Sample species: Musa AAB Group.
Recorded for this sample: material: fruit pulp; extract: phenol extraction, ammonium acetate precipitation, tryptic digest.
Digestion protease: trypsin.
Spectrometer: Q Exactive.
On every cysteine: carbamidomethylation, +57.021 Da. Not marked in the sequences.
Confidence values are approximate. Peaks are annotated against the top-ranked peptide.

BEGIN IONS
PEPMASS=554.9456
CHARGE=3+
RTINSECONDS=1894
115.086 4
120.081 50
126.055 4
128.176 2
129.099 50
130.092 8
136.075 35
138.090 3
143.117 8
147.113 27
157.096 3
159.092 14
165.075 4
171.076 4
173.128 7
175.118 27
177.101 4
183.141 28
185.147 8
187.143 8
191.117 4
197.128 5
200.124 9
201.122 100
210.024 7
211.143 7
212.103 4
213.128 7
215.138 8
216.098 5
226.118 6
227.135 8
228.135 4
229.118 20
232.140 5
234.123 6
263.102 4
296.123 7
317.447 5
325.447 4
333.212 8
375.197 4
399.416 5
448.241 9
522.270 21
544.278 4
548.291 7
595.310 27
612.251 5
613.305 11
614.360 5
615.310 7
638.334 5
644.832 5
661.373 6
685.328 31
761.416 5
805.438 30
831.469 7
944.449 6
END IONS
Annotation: {"a2": 201.122, "Imm-F": 120.081, "y7": 805.438, "y1": 147.113, "y5": 595.310, "b2": 229.118, "y4": 448.241, "y3": 333.212, "y11-H2O++": 644.832}
Call: DLQEDKEPLFDSVK, 0.90
Monoisotopic mass: 1661.8148 Da
Bond coverage: 6 of 13
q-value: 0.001
Neutral mass: 1661.815 Da
Stretches of unproven order: D1-L2, Q3-E7, P8-L9, S12-V13